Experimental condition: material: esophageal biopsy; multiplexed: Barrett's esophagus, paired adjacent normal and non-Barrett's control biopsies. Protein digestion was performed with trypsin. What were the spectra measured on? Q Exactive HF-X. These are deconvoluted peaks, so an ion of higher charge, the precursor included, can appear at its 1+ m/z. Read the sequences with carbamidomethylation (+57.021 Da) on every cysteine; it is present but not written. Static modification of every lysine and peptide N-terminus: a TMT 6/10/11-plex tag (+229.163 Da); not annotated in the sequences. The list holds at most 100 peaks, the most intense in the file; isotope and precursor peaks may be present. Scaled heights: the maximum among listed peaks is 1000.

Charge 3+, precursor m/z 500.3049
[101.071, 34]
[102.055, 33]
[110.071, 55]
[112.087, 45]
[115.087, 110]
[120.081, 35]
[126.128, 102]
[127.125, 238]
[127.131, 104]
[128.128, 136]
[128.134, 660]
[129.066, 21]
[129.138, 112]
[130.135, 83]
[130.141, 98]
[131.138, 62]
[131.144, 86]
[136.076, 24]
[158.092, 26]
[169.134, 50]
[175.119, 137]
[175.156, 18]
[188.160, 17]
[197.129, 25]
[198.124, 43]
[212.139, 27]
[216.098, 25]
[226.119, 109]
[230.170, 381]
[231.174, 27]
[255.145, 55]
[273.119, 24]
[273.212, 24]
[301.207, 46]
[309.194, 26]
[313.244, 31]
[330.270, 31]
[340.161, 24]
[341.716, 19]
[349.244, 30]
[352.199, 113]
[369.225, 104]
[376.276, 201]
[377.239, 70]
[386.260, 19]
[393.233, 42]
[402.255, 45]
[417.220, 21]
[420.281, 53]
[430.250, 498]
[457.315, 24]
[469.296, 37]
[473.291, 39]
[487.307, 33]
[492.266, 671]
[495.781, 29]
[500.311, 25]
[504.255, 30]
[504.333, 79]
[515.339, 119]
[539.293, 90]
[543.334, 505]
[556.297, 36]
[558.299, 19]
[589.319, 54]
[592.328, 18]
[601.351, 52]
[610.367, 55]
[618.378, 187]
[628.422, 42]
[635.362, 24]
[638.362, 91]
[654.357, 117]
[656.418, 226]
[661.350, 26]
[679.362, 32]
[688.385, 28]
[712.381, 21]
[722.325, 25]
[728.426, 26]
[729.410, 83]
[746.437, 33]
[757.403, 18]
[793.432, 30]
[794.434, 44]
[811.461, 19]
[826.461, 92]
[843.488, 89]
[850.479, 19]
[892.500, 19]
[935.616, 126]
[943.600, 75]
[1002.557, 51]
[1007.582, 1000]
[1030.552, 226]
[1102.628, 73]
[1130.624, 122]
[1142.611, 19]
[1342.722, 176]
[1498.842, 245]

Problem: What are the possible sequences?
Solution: AEIIPQNQK (almost certain, 99%)

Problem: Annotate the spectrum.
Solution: immonium Q = 101.071, immonium E = 102.055, reporter = 126.128, reporter = 127.125, reporter = 127.131, reporter = 128.128, reporter = 128.134, reporter = 129.138, reporter = 130.135, reporter = 130.141, reporter = 131.138, reporter = 131.144, cleaved tag = 230.170, cleaved tag 13C = 231.174, a1 = 273.212, b1 = 301.207, internal-PQN = 340.161, y1 = 376.276, a2 = 402.255, b2 = 430.250, y2-NH3 = 487.307, y2 = 504.333, a3 = 515.339, b3 = 543.334, y3-NH3 = 601.351, y3 = 618.378, a4 = 628.422, b4 = 656.418, y4-H2O = 728.426, y4-NH3 = 729.410, y4 = 746.437, y5-NH3 = 826.461, y5 = 843.488

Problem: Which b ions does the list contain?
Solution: b1, b2, b3 and b4.

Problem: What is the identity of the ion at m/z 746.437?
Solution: m/z: 746.437 | Ion: y4 | Description: the last 4 residues (QNQK), charge 1+